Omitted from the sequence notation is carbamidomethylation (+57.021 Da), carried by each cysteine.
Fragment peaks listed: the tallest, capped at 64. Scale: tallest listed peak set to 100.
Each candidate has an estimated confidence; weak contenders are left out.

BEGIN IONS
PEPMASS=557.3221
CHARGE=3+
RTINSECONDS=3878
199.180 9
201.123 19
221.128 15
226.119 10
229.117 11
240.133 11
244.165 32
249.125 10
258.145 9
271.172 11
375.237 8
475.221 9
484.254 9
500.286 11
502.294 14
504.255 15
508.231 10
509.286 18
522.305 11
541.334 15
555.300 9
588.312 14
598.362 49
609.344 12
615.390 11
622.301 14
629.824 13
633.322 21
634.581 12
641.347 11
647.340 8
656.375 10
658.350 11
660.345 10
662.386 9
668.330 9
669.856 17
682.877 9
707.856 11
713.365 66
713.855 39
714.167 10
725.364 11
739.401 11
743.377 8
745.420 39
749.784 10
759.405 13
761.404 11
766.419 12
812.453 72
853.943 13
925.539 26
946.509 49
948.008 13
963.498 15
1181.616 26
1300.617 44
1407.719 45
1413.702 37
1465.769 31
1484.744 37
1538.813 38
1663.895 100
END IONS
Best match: KVGILDADIFGPSIPK [fairly confident, 90%]
PTMs: none
Monoisotopic mass: 1668.9451 Da
Bond coverage: 5 of 15
Protein: Iron-sulfur protein IND1 (CAALFM_C200810CA, Q5AD24)
Taxon: Candida albicans
Residues the ladder does not order: K1-D8, P12-I14, P15-K16
Peak labels:
- 244.165: y(2)
- 271.172: y(5)++
- 541.334: y(5)
- 598.362: y(6)
- 745.420: y(7)
- 812.453: b(8)
- 925.539: b(9)

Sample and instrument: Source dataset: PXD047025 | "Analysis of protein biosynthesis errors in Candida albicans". The biological source of the sample is Candida albicans. Digested with trypsin. Which instrument? Q Exactive.